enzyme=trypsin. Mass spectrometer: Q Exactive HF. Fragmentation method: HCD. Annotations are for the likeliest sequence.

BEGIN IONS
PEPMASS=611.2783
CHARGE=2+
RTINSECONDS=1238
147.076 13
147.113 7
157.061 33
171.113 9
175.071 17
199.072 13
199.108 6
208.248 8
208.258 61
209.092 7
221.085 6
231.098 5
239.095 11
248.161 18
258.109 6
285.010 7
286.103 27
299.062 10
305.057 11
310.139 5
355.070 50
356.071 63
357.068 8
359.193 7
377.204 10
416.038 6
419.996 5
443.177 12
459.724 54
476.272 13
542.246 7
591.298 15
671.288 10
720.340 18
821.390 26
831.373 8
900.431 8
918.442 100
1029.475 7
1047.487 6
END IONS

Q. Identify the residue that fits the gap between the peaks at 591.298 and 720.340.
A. The separation is 129.042, consistent with glutamate (E) at residue mass 129.043.

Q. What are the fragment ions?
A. 147.113 -> y1 +K | 248.161 -> y2 +T | 377.204 -> y3 +E | 476.272 -> y4 +V | 591.298 -> y5 +D | 720.340 -> y6 +E | 821.390 -> y7 +T | 918.442 -> y8 +P | 459.724 -> y8²⁺ | 1047.487 -> y9 +E | 175.071 -> b2 +SS | 359.193 -> y3-H2O | 900.431 -> y8-H2O | 1029.475 -> y9-H2O | 157.061 -> b2-H2O | 286.103 -> b3-H2O | 147.076 -> a2 | 171.113 -> internal PT-CO | 199.108 -> internal PT | 231.098 -> internal TE | 443.177 -> internal PTED | 542.246 -> internal PTEDV | 671.288 -> internal PTEDVE

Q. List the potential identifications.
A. SSEPTEDVETK, firm